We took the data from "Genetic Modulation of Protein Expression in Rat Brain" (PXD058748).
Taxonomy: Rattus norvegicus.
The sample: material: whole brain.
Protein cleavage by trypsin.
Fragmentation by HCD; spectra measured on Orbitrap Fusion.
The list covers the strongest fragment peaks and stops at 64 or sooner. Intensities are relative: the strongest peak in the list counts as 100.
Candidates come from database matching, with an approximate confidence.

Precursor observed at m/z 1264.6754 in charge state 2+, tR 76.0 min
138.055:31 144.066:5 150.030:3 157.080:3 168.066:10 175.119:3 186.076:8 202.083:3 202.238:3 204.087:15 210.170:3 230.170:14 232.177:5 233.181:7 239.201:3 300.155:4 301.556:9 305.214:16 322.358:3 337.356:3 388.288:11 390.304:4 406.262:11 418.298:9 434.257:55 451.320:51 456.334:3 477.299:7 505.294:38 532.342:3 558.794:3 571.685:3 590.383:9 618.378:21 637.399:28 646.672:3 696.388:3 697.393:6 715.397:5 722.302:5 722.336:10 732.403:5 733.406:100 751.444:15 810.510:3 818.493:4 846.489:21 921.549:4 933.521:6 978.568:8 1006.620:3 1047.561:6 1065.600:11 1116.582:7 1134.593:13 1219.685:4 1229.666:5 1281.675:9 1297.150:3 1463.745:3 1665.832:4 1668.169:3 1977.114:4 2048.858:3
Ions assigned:
internal-SN	202.083
internal-ALD	300.155
tag ion	305.214
a1	406.262
b1	434.257
y1	451.320
a2	477.299
b2	505.294
a3	590.383
b3	618.378
y2	637.399
b4-H2O	715.397
b4	733.406
y3	751.444
a5	818.493
b5	846.489
y5	921.549
b6	933.521
y6	978.568
b7	1047.561
y7	1065.600
b8-H2O	1116.582
b8	1134.593
b9-H2O	1229.666
y9	1281.675
b11	1463.745
y13-NH3	1665.832
Interpretation: [+304.2071]-EALDISNSISESGGLNWK[+304.2071]
Estimated probability: 99%
PTMs: a TMTpro tag on the N-terminus and a TMTpro tag on K18; Intensity explained: 68%; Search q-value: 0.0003; Protein: Sodium-dependent neutral amino acid transporter SLC6A17 (Slc6a17, P31662); Species: Rattus norvegicus; Order not fixed by the main ion series: S10-E11, G14-L15